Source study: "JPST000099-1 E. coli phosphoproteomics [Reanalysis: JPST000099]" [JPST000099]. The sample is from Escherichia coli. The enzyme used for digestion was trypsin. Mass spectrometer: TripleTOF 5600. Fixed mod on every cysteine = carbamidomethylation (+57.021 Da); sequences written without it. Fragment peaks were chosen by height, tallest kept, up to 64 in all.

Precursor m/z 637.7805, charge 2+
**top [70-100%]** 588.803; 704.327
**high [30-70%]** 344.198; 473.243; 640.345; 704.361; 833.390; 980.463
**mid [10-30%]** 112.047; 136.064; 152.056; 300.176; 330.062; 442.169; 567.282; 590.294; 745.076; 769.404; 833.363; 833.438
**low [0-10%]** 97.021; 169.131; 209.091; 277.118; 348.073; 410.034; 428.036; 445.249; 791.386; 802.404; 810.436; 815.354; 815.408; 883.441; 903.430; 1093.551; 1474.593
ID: T[Phospho]LFEPGEM[Oxidation]VR
How sure: high, 90%
Alternative assignments: none
Molecular formula: C52H84N13O20PS | Mass error: +4.0 ppm | Taxon: Escherichia coli | Precursor neutral mass: 1273.546 Da
Explained peaks:
344.198  b3-H3PO4
442.169  b3
473.243  b4-H3PO4
588.803  parent-H3PO4 2+
640.345  y6-CH4SO
704.327  y6
833.390  y7
980.463  y8
1093.551  y9